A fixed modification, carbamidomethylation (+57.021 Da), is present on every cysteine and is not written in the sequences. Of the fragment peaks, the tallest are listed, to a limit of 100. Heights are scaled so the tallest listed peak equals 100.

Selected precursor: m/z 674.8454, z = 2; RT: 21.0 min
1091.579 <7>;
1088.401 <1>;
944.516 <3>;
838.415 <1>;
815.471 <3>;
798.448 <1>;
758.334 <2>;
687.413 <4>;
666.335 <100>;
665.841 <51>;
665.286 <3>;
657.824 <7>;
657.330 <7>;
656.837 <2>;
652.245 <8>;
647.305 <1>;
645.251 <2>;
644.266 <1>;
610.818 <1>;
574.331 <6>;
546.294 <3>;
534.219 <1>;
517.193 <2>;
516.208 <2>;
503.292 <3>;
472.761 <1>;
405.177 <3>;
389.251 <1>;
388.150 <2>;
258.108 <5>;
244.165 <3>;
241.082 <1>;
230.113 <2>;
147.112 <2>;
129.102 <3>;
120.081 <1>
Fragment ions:
y1+ +K 147.112
y3+ +NK 389.251
y4+ +N 503.292
y5+ +A 574.331
y6+ +L 687.413
y7+ +Q 815.471
y8+ +E 944.516
y8++ 472.761
y9+ +F 1091.579
y9++ 546.294
y10++ +E 610.818
b2+ +QE 258.108
b3+ +F 405.177
b4+ +E 534.219
y1-H2O+ 129.102
y7-NH3+ 798.448
b2-NH3+ 241.082
b3-NH3+ 388.150
b4-H2O+ 516.208
b4-NH3+ 517.193
b5-H2O+ 644.266
b5-NH3+ 645.251
b6-NH3+ 758.334
a2+ 230.113
prec-H2O++ 665.841
prec-NH3++ 666.335
imm. F 120.081
Proposed peptide: QEFEQLANNKK
Match confidence: 0.99
Modifications: none
Chemical formula: C58H93N17O20
Monoisotopic mass: 1347.6783 Da
Neutral mass: 1347.676 Da

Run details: Conditions of this sample: run type: standard. Fragmentation type: HCD. No biological sample was used; the peptides were synthesised.